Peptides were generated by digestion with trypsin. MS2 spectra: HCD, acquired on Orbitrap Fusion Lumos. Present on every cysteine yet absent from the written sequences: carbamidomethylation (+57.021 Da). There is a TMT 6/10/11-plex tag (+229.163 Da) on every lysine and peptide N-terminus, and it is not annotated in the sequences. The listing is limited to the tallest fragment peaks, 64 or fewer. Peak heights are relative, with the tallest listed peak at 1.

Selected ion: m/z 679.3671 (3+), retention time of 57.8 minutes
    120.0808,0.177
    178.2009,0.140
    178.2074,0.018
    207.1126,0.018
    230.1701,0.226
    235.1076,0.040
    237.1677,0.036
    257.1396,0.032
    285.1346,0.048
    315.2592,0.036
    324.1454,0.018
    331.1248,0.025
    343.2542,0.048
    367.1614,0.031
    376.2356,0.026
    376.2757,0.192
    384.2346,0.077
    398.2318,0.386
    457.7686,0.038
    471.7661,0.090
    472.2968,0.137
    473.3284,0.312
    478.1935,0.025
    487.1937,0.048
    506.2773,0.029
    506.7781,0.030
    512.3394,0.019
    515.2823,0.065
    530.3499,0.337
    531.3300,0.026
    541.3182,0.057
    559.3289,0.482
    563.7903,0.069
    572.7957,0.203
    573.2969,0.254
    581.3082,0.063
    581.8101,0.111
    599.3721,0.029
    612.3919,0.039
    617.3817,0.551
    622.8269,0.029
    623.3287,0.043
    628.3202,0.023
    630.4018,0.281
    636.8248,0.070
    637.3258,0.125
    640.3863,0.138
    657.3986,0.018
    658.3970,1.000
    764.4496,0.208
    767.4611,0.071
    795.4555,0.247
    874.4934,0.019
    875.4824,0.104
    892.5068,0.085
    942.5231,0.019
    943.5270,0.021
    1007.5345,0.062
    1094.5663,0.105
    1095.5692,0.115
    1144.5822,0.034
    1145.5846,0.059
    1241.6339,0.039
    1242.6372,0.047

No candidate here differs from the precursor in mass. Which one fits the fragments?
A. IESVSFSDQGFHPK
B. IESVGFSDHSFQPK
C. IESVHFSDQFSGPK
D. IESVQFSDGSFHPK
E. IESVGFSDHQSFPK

Option C. Count of matched b and y ions: 13 for A, 7 for B, 22 for C, 7 for D and 7 for E.

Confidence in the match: firm, 99%
Marked peaks:
imm(F): 120.0808
internal FS-CO: 207.1126
whole tag: 230.1701
internal FS: 235.1076
y2^2: 237.1677
internal HF-CO: 257.1396
internal HF: 285.1346
a1: 315.2592
internal SDQ: 331.1248
b1: 343.2542
y1: 376.2757
b5^2: 398.2318
b6^2: 471.7661
b2: 472.2968
y2: 473.3284
internal FSDQ: 478.1935
internal HFSD: 487.1937
b7-H2O^2: 506.2773
b7-H2O^2 iso1: 506.7781
y3-H2O: 512.3394
b7^2: 515.2823
y3: 530.3499
a3: 531.3300
b3-H2O: 541.3182
b3: 559.3289
b8-H2O^2: 563.7903
b8^2: 572.7957
b8^2 iso1: 573.2969
y4-H2O: 599.3721
y4: 617.3817
a4: 630.4018
b9^2: 636.8248
b4-H2O: 640.3863
b4: 658.3970
y5: 764.4496
a5: 767.4611
b5: 795.4555
y6-H2O: 874.4934
y6-NH3: 875.4824
y6: 892.5068
b6: 942.5231
b6 iso1: 943.5270
y7: 1007.5345
y8: 1094.5663
y8 iso1: 1095.5692
b8: 1144.5822
y9: 1241.6339
y9 iso1: 1242.6372